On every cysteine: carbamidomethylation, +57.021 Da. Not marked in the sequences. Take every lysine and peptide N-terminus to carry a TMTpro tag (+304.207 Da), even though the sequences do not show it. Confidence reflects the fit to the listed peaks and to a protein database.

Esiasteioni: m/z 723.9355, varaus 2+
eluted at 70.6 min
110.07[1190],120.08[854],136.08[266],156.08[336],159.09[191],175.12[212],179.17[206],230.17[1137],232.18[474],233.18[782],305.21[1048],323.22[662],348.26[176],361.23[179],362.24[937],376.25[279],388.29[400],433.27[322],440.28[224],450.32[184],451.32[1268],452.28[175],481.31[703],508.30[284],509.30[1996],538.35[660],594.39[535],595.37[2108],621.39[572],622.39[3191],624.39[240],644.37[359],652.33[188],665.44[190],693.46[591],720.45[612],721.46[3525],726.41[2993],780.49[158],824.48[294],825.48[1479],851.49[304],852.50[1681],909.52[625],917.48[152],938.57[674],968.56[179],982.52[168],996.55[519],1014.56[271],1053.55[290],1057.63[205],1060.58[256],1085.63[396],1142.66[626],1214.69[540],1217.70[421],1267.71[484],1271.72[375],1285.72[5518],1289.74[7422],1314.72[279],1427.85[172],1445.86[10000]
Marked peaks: 721.46 is b4; 622.39 is b3; 726.41 is y4; 595.37 is y3; 509.30 is b2; 852.50 is b5; 825.48 is y5; 451.32 is y1; 305.21 is tag ion; 362.24 is b1; 120.08 is imm F; 481.31 is a2; 938.57 is y6; 538.35 is y2; 909.52 is b6; 693.46 is a4; 594.39 is a3; 996.55 is b7; 1085.63 is y7; 968.56 is a7
Assignment: GFLVMGSK, almost certain
Matched intensity: 41% | Bond coverage: 7 of 7 | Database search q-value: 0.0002 | Observed mass: 1445.856 Da | Order taken from the database: none

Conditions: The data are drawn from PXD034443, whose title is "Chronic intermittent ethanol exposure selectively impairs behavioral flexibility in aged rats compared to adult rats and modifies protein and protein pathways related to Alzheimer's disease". The sample under study is from Rattus norvegicus. Conditions of this sample: material: hippocampus; time: aged (70 weeks old at start); tmt mix: ethanol gavage and water gavage rats; fraction: 24. Protein cleavage by trypsin. MS used: Q Exactive HF.